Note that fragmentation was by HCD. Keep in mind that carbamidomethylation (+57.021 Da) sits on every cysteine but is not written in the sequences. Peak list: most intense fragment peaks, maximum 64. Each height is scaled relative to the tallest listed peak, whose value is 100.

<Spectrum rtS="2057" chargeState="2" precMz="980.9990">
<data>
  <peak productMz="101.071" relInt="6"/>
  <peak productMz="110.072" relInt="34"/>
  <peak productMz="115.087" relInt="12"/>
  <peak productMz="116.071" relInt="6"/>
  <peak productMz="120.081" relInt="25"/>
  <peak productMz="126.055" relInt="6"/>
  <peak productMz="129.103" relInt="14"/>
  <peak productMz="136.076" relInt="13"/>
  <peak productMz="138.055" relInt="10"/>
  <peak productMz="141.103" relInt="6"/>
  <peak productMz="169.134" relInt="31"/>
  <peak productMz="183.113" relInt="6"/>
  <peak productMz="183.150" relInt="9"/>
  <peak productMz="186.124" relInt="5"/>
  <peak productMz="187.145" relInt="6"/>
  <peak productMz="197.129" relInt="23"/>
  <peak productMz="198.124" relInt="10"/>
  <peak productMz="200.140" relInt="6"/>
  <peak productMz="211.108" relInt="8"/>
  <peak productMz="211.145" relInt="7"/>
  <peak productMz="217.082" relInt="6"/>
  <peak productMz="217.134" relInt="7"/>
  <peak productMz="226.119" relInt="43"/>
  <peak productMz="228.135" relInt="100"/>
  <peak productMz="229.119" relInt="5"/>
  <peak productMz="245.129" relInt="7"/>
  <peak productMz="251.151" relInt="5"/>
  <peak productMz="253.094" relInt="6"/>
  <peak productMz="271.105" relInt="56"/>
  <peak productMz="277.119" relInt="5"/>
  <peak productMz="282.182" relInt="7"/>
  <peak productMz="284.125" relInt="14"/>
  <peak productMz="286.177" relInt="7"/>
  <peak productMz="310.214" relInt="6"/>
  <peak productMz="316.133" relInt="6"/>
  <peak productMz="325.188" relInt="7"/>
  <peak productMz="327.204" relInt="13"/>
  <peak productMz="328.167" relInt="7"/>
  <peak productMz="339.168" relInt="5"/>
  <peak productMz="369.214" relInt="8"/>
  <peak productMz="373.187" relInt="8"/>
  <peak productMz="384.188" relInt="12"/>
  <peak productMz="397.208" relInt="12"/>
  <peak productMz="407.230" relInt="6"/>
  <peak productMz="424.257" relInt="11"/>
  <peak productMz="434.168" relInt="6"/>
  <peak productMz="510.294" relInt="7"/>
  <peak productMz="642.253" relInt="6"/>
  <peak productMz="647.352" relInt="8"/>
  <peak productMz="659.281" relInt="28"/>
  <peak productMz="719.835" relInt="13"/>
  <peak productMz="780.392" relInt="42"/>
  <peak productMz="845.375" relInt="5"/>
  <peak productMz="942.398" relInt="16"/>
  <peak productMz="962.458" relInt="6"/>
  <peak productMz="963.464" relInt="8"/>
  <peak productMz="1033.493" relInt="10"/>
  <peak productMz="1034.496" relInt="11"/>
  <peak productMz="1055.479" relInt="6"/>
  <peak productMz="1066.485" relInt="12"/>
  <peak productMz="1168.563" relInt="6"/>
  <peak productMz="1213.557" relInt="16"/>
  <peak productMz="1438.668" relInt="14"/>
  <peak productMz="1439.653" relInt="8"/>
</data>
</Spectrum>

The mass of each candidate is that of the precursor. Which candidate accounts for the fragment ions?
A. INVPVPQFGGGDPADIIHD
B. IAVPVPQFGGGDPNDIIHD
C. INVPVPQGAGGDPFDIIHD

A, that is, INVPVPQFGGGDPADIIHD. b and y ion matches: 10 for A, 2 for B and 8 for C.

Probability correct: 99%
Ions assigned: 228.135 (b2), 271.105 (y2), 226.119 (internal PQ), 780.392 (y7), 110.072 (imm(H)), 169.134 (internal VP-CO), 120.081 (imm(F)), 197.129 (internal VP), 1213.557 (y12), 1438.668 (y14), 284.125 (internal DPA), 327.204 (b3), 719.835 (y14++), 384.188 (y3), 1066.485 (y11), 397.208 (internal PADI), 424.257 (b4), 198.124 (internal PQ-CO), 211.108 (b2-NH3), 647.352 (internal PADIIH), 373.187 (internal PQF), 510.294 (internal PADII), 325.188 (internal VPQ), 101.071 (imm(Q)), 407.230 (b4-NH3), 200.140 (a2), 253.094 (y2-H2O), 251.151 (internal IH), 229.119 (internal DI)